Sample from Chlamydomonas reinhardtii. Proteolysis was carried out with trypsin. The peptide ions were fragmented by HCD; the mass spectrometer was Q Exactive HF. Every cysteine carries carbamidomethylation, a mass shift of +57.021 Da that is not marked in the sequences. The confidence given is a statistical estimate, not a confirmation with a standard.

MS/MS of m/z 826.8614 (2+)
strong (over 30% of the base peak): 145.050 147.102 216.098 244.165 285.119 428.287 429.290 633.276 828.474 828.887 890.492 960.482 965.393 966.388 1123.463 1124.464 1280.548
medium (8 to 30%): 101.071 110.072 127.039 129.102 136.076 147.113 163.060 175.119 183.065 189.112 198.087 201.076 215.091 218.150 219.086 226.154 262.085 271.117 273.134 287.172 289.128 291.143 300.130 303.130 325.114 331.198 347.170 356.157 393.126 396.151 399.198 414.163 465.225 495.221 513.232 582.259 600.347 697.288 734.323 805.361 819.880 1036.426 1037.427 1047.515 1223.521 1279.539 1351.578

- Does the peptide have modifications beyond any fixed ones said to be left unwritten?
  Modifications to report: none.

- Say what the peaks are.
  y1 +R 175.119
y5 633.276
y6 +T 734.323
y7 +A 805.361
y8 +C 965.393
y9 +A 1036.426
y10 +S 1123.463
y12 +GV 1279.539
b2 +TN 216.098
b3 +S 303.130
b2-H2O 198.087
b3-H2O 285.119
b4-H2O 356.157
b5-NH3 414.163
b6-NH3 513.232
y8 13C 966.388

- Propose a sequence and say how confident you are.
  TNSAGVSACATPSNCR (0.99)

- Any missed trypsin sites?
  None present.

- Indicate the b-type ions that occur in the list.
  b2 and b3.